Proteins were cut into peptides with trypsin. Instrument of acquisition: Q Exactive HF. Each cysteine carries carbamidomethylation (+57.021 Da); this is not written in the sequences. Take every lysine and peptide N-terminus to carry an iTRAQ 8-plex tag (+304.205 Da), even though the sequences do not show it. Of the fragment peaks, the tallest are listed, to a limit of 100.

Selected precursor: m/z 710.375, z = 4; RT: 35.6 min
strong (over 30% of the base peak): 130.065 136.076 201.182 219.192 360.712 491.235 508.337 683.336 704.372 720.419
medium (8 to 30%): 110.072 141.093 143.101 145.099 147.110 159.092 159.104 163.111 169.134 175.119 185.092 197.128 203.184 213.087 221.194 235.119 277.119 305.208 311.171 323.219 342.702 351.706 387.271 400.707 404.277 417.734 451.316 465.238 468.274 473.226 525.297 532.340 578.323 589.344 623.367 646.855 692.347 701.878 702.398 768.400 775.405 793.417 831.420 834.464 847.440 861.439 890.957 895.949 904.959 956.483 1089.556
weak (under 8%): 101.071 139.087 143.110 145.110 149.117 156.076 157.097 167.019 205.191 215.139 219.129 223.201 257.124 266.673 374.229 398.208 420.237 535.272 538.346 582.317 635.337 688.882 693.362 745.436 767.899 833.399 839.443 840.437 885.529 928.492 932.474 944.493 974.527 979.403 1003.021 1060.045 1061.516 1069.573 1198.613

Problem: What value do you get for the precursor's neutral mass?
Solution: Result 2837.471 Da; calc: (m/z − 1.00728) × 4.

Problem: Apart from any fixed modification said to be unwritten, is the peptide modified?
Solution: Negative.

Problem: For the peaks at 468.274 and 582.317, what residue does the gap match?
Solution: Difference 114.043, in line with asparagine (N) (residue mass 114.043).

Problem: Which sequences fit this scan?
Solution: {"YNYKDDQWSPVNPDGK": "99%"}

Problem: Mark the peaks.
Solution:
101.071,Q immonium
136.076,Y immonium
159.092,W immonium
311.171,int. PVN
351.706,y4-H2O 2+
360.712,y4 2+
417.734,y5 2+
451.316,y1
468.274,b1
508.337,y2
582.317,b2
589.344,b4 2+
623.367,y3
646.855,b5 2+
702.398,y4-H2O
704.372,b6 2+
720.419,y4
768.400,b7 2+
831.420,y12 2+
834.464,y5
861.439,b8 2+
895.949,b9-H2O 2+
904.959,b9 2+
944.493,b10-H2O 2+
1003.021,b11 2+
1060.045,b12 2+

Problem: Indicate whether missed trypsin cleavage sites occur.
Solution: After K4; 1 in total.

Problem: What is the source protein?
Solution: Putative eukaryotic translation initiation factor 4 gamma 1-like isoform X2 (C7M84_020126, A0A3R7PWX2), residues 140 to 155; it is shared, with other genes numbering 1.

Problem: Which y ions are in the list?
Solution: y1, y2, y3, y4, y5 and y12.